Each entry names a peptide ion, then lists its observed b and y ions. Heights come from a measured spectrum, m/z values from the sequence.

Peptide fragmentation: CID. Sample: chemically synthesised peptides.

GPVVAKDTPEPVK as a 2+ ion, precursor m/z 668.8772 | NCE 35
246.181=3 "y2"; 254.150=19 "b3"; 335.692=1 "y6 2+"; 343.234=56 "y3"; 353.218=18 "b4"; 424.255=28 "b5"; 457.253=5 "y8 2+"; 472.277=6 "y4";
492.772=4 "y9 2+"; 497.764=2 "b10 2+"; 542.306=36 "y10 2+"; 546.290=6 "b11 2+"; 552.350=9 "b6"; 569.329=33 "y5"; 591.840=8 "y11 2+"; 595.824=6 "b12 2+";
640.366=10 "y12 2+"; 768.425=23 "b8"; 785.404=66 "y7"; 865.478=3 "b9"; 913.499=69 "y8"; 984.536=100 "y9"; 994.520=66 "b10"; 1083.604=36 "y10";
1091.573=2 "b11"; 1182.673=7 "y11"; 1190.642=26 "b12"

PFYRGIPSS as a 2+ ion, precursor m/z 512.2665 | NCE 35
193.082=2 "y2"; 245.128=3 "b2"; 290.135=37 "y3"; 367.703=5 "b6 2+"; 390.206=1 "y7 2+"; 403.219=3 "y4"; 408.192=1 "b3"; 416.229=18 "b7 2+";
459.745=20 "b8 2+"; 460.240=9 "y5"; 463.740=2 "y8 2+"; 564.293=3 "b4"; 616.341=4 "y6"; 621.314=3 "b5"; 734.398=100 "b6"; 779.405=16 "y7";
831.451=1 "b7"; 918.483=4 "b8"; 926.473=4 "y8"

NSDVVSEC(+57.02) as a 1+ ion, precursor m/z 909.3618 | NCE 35
308.091=7 "y2"; 317.109=15 "b3"; 395.123=16 "y3"; 416.178=39 "b4"; 494.192=46 "y4"; 515.246=100 "b5"; 593.260=8 "y5"; 602.278=29 "b6";
708.287=5 "y6"; 731.321=73 "b7"; 795.319=8 "y7"

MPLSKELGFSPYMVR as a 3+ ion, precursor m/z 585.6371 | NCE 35
175.119=2 "y1"; 229.101=2 "b2"; 274.187=2 "y2"; 279.159=1 "b5 2+"; 284.649=2 "y4 2+"; 333.176=24 "y5 2+"; 342.185=5 "b3"; 343.681=1 "b6 2+";
376.692=14 "y6 2+"; 400.223=3 "b7 2+"; 405.228=7 "y3"; 428.733=3 "b8 2+"; 429.217=6 "b4"; 450.226=6 "y7 2+"; 478.737=3 "y8 2+"; 502.268=9 "b9 2+";
535.279=5 "y9 2+"; 545.784=15 "b10 2+"; 557.312=24 "b5"; 568.291=38 "y4"; 599.800=2 "y10 2+"; 663.847=6 "y11 2+"; 665.344=43 "y5"; 686.354=5 "b6";
707.363=13 "y12 2+"; 741.362=3 "b13 2+"; 752.376=28 "y6"; 763.905=36 "y13 2+"; 790.896=5 "b14 2+"; 799.438=6 "b7"; 812.432=100 "y14 2+"; 856.460=3 "b8";
899.444=2 "y7"; 956.466=4 "y8"; 1003.528=5 "b9"; 1069.550=1 "y9"; 1090.560=6 "b10"

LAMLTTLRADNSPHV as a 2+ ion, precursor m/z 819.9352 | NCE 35
255.145=4 "y2"; 316.169=2 "b3"; 352.198=19 "y3"; 429.253=2 "b4"; 439.230=3 "y4"; 530.301=2 "b5"; 553.273=18 "y5"; 555.289=2 "y10 2+";
605.812=7 "y11 2+"; 631.348=2 "b6"; 644.340=2 "b12 2+"; 662.354=9 "y12 2+"; 668.300=5 "y6"; 692.866=3 "b13 2+"; 727.875=11 "y13 2+"; 739.337=16 "y7";
744.432=4 "b7"; 761.396=100 "b14 2+"; 763.393=8 "y14 2+"; 895.438=9 "y8"; 900.534=11 "b8"; 971.571=6 "b9"; 1008.522=7 "y9"; 1086.598=43 "b10";
1109.570=11 "y10"; 1200.641=17 "b11"; 1210.617=15 "y11"; 1287.673=44 "b12"; 1323.702=3 "y12"; 1384.725=4 "b13"

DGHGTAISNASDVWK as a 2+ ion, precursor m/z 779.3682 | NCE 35
310.115=12 "b3"; 333.192=16 "y2"; 367.136=8 "b4"; 432.261=16 "y3"; 462.712=3 "b10 2+"; 468.184=13 "b5"; 539.221=23 "b6"; 547.287=6 "y4";
563.742=3 "b12 2+"; 624.815=5 "y12 2+"; 634.320=27 "y5"; 652.305=42 "b7"; 693.344=100 "y13 2+"; 705.357=12 "y6"; 706.315=6 "b14 2+"; 721.855=30 "y14 2+";
739.337=13 "b8"; 819.400=18 "y7"; 853.380=4 "b9"; 906.432=92 "y8"; 924.417=10 "b10"; 1011.449=5 "b11"; 1019.516=55 "y9"; 1090.553=43 "y10";
1126.476=22 "b12"; 1191.600=27 "y11"; 1225.544=35 "b13"; 1248.622=61 "y12"; 1411.624=13 "b14"

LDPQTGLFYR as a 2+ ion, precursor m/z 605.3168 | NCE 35
338.182=2 "y2"; 485.251=3 "y3"; 491.261=100 "y8 2+"; 555.277=2 "b5"; 655.356=3 "y5"; 725.383=2 "b7"; 756.404=3 "y6"; 872.451=1 "b8";
981.515=5 "y8"

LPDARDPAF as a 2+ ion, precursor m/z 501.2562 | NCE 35
166.086=4 "y1"; 211.144=3 "b2"; 326.171=2 "b3"; 334.176=9 "y3"; 383.198=1 "b7 2+"; 396.188=1 "y7 2+"; 418.717=25 "b8 2+"; 444.714=100 "y8 2+";
449.203=2 "y4"; 553.309=2 "b5"; 605.304=2 "y5"; 668.336=16 "b6"; 676.341=5 "y6"; 791.368=17 "y7"; 836.426=11 "b8"; 888.421=7 "y8"

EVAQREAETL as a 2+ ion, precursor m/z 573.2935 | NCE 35
229.118=3 "b2"; 233.150=19 "y2"; 362.192=5 "y3"; 423.719=1 "y7 2+"; 428.214=4 "b4"; 433.229=1 "y4"; 457.222=3 "b8 2+"; 459.238=8 "y8 2+";
507.746=100 "b9 2+"; 508.772=20 "y9 2+"; 562.272=4 "y5"; 584.315=3 "b5"; 713.358=4 "b6"; 718.373=5 "y6"; 784.395=12 "b7"; 846.432=3 "y7";
913.437=28 "b8"; 917.469=10 "y8"; 1014.485=4 "b9"

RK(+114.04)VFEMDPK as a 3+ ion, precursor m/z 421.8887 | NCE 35
244.166=36 "y2"; 249.661=2 "b3 2+"; 323.195=6 "b4 2+"; 383.676=5 "y6 2+"; 387.716=5 "b5 2+"; 399.246=1 "b2"; 453.237=4 "b6 2+"; 490.233=3 "y4";
498.315=4 "b3"; 510.750=100 "b7 2+"; 619.276=3 "y5"; 645.383=1 "b4"; 766.344=1 "y6"; 774.426=1 "b5"

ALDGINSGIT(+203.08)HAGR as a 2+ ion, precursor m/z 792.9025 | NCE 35
232.140=6 "y2"; 300.155=6 "b3"; 303.178=22 "y3"; 357.177=25 "b4"; 440.236=45 "y4"; 457.738=5 "y7 2+"; 470.261=39 "b5"; 501.254=2 "y8 2+";
558.276=2 "y9 2+"; 584.304=21 "b6"; 614.818=9 "y10 2+"; 641.817=3 "b11 2+"; 643.328=100 "y11 2+"; 671.336=22 "b7"; 677.336=5 "b12 2+"; 700.842=17 "y12 2+";
705.847=3 "b13 2+"; 728.357=14 "b8"; 744.363=73 "y5"; 757.384=12 "y13 2+"; 841.441=27 "b9"; 857.448=7 "y6"; 914.469=38 "y7"; 1001.501=35 "y8";
1115.544=90 "y9"; 1145.568=2 "b10"; 1228.628=2 "y10"; 1282.627=9 "b11"; 1285.650=5 "y11"; 1353.664=13 "b12"; 1400.676=3 "y12"; 1410.686=6 "b13"

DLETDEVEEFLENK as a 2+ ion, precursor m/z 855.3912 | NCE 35
261.156=12 "y2"; 358.161=13 "b3"; 390.198=33 "y3"; 459.209=11 "b4"; 503.282=54 "y4"; 504.256=8 "y8 2+"; 574.235=11 "b5"; 650.351=51 "y5";
703.278=29 "b6"; 741.336=36 "y12 2+"; 779.393=53 "y6"; 797.878=3 "y13 2+"; 802.346=75 "b7"; 908.436=100 "y7"; 931.389=33 "b8"; 1007.504=50 "y8";
1060.432=40 "b9"; 1136.547=29 "y9"; 1207.500=54 "b10"; 1251.574=37 "y10"; 1320.584=59 "b11"; 1352.622=54 "y11"; 1449.627=32 "b12"; 1481.664=13 "y12";
1563.670=9 "b13"